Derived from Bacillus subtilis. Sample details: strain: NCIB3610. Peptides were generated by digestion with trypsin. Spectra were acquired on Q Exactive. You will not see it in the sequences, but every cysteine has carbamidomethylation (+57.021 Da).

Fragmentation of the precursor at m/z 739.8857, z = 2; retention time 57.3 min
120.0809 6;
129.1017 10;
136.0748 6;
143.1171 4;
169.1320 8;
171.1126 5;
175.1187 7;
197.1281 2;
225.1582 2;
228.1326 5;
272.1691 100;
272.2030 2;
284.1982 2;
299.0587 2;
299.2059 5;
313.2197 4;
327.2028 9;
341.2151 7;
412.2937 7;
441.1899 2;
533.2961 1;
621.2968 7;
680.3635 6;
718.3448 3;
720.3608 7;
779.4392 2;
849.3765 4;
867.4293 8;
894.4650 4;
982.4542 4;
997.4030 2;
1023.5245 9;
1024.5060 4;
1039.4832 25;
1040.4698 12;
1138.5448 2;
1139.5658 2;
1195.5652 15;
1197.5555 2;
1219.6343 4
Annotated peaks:
120.0809,immonium F
143.1171,a2
171.1126,b2
175.1187,y1
228.1326,int GIG
272.1691,y2
284.1982,b3
313.2197,a4
327.2028,int GIGV
341.2151,b4
621.2968,y5
720.3608,y6
867.4293,y7
982.4542,y8
1039.4832,y9
1138.5448,y10
1195.5652,y11
Best match: LGIGVGDFVSFDPR
Confidence: secure, 99%
PTMs: none
Elemental formula: C68H103N17O20
Calculated monoisotopic mass: 1477.7565 Da
Mass error: +0.2 ppm
Matched intensity: 68%
Bond coverage: 10 of 13
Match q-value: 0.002
From protein: Putative aminopeptidase YhfE (yhfE, O07603)
Termini: one end was not made by the enzyme
Order not shown by the fragments: L1-G2, S10-D12